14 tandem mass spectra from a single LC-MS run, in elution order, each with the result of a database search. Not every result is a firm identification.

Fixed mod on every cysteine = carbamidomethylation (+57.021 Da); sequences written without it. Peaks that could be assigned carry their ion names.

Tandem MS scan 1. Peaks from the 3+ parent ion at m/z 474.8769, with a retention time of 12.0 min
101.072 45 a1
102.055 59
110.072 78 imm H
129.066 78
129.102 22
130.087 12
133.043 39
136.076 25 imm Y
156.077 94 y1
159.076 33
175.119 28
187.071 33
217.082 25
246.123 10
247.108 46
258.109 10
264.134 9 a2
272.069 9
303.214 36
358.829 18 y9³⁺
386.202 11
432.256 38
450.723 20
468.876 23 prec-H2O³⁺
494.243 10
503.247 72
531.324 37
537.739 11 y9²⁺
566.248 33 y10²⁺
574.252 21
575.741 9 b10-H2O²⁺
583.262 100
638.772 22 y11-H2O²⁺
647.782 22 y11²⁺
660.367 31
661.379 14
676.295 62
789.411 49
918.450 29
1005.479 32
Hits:
* QYGPQNHNDNVH (0.85)
* something else (0.15)
Share of listed intensity explained: 29%
Bonds covered: 4 of 11
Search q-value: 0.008
Protein's organism: Nezara viridula
Stretches of unproven order: P4-V11

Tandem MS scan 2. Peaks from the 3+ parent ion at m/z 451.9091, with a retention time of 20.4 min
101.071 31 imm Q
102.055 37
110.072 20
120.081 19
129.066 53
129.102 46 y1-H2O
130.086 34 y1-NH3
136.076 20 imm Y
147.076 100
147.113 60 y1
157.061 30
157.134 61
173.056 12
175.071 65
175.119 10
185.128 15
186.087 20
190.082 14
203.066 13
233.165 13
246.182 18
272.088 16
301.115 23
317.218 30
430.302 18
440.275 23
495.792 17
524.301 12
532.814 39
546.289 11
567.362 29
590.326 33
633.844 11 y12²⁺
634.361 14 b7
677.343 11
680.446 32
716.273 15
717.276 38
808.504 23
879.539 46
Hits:
* SLPPAPAPQYANK (0.50)
* something else (0.50)

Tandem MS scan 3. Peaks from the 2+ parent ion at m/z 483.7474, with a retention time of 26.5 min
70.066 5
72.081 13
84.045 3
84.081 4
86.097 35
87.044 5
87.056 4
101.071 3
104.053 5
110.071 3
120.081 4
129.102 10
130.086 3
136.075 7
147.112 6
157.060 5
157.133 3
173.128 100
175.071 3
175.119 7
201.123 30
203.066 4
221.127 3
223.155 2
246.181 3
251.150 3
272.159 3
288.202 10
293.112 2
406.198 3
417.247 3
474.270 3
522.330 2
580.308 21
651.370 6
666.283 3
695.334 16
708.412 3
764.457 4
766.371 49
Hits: unknown

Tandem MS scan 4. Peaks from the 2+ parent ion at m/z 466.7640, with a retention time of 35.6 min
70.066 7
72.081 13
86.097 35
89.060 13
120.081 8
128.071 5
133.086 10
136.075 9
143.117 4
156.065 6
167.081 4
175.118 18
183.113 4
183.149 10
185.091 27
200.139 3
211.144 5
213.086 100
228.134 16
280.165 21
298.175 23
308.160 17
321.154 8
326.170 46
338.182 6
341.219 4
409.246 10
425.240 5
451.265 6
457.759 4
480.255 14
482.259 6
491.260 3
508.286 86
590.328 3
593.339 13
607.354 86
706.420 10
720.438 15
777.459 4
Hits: no confident match

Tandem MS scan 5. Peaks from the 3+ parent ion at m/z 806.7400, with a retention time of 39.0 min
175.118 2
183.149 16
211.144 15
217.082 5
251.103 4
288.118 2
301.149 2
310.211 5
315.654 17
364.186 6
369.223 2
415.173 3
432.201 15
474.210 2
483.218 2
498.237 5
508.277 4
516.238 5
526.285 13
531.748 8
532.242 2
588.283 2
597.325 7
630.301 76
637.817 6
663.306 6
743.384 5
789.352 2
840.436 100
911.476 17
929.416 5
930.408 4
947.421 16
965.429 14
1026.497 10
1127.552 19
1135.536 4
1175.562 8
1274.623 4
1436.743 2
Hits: no confident match

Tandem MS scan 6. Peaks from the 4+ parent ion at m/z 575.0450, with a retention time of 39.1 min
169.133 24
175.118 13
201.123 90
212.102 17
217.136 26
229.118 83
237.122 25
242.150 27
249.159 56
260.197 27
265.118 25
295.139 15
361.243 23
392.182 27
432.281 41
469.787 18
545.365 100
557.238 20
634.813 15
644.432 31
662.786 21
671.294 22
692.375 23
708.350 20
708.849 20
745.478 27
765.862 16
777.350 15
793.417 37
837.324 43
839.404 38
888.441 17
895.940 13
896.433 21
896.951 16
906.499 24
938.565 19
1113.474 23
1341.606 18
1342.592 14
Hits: no reliable match

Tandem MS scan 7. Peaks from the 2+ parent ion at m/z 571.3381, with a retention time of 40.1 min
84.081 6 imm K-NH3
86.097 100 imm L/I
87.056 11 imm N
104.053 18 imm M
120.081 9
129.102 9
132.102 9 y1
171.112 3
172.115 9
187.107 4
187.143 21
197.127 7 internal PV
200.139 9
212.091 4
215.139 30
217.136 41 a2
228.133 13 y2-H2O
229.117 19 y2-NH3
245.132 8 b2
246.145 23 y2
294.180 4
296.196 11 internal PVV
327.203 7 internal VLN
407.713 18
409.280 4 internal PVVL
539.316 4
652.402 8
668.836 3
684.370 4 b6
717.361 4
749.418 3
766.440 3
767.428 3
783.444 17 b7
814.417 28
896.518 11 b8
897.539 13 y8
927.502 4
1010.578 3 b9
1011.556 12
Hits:
* MIDKPVVLNI (0.65)
* something else (0.35)

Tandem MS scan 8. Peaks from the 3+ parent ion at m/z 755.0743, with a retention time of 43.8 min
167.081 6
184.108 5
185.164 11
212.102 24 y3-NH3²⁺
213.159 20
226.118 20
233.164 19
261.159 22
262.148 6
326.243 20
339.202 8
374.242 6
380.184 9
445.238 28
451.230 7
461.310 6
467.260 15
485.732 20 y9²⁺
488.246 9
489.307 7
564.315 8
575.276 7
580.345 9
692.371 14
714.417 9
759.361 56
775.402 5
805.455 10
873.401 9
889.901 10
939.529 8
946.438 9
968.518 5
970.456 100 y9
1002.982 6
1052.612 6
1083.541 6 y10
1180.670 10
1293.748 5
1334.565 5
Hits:
* HVKRGVFENLLAATEASHQR (0.45)
* something else (0.55)

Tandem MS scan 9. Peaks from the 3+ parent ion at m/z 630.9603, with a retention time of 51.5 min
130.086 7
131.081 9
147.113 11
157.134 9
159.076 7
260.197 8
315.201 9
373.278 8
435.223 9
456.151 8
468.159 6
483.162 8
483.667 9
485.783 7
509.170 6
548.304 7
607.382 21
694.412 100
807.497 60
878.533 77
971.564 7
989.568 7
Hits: unidentified

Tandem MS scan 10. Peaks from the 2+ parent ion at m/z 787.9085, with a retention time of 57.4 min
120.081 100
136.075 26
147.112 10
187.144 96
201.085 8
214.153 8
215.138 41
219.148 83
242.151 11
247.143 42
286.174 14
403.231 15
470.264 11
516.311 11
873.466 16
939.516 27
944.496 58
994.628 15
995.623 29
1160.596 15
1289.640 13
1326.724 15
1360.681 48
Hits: unknown

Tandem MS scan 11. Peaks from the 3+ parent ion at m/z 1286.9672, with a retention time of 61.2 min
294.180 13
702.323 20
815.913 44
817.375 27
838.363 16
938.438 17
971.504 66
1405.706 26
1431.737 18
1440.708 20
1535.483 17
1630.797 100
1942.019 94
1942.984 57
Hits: no confident match

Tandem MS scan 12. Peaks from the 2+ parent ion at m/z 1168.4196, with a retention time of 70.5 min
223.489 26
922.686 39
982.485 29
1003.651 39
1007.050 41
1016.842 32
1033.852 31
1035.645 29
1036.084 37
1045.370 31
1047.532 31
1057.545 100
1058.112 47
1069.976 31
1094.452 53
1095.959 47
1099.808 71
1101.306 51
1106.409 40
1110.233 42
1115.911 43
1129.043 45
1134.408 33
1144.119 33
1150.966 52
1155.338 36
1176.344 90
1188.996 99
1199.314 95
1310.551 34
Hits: not identified

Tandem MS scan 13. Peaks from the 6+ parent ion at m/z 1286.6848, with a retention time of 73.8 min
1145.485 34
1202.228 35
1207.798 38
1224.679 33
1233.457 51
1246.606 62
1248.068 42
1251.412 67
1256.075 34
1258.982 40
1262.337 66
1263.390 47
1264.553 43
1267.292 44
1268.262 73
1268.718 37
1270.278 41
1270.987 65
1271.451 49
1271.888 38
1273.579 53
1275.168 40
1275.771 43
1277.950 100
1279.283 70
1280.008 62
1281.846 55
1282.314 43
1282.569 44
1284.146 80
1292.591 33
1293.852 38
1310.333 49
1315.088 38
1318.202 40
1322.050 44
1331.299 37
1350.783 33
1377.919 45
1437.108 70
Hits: unidentified

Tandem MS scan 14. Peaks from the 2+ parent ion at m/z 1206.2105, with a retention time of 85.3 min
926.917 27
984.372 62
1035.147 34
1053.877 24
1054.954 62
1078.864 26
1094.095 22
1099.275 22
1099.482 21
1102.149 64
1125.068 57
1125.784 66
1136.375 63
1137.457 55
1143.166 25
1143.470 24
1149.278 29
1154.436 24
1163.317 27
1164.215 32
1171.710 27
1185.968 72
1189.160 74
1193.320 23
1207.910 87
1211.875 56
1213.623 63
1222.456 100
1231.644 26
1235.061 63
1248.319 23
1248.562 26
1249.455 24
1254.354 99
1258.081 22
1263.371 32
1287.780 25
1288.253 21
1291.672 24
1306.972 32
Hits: no reliable match

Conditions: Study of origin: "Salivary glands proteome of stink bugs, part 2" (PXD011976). The material is from Nezara viridula. Salivary gland proteomes of two phytophagous stink bugs, the invasive brown marmorated stink bug and the native southern green stink bug, were characterised by LC-MS/MS to compare salivary protein functions relevant to plant-insect interactions. This part of the dataset holds the southern green stink bug sample. Experimental condition: material: salivary glands; sex and stage: mature female; extract: soluble protein extract, trypsin digest. Peptides were generated by digestion with trypsin. The mass spectrometer used for acquisition was Q Exactive Plus.